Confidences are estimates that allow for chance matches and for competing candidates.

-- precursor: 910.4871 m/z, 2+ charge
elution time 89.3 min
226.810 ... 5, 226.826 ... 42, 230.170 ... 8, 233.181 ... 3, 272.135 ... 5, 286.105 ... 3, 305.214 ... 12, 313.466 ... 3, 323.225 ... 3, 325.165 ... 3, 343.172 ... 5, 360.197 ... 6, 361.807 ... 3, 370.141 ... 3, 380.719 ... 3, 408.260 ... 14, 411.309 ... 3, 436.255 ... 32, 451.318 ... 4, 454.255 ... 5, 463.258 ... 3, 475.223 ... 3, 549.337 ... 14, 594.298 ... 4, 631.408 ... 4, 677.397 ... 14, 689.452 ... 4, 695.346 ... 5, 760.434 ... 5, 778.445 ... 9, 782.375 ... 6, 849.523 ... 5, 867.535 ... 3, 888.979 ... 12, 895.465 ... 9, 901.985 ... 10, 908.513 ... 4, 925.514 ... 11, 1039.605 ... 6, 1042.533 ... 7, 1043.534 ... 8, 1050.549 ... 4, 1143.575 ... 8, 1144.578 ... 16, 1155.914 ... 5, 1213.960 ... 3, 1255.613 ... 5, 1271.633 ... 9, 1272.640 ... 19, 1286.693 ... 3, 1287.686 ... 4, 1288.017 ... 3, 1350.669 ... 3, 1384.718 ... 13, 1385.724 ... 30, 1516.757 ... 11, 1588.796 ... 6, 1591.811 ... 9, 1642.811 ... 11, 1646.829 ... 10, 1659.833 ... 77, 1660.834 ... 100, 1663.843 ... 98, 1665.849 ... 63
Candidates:
- [TMTpro]-MLQTFLSTSFAGGR [0.65]
- [TMTpro]-MIQTFLSTSFAGGR [0.30]
These differ only by I and L, which have the same mass.
Fragment matches for the leading candidate: y_3-NH3 272.135, tag ion 305.214, y_4-NH3 343.172, y_4 360.197, a_1 408.260, b_1 436.255, b_2 549.337, y_6 594.298, b_3 677.397, y_7 695.346, b_4-H2O 760.434, b_4 778.445, y_8 782.375, y_9 895.465, b_5 925.514, y_10 1042.533, y_10 13C 1043.534, y_11 1143.575, y_12 1271.633, y_13 1384.718

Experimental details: The sample was prepared from Bdellovibrio bacteriovorus HD100. Conditions of this sample: strain: HD100 and K-12 MG1655; material: cell pellet; genotype: wild type; medium: Ca/HEPES buffer. Digestion: trypsin. The measurements were made on Orbitrap Fusion Lumos.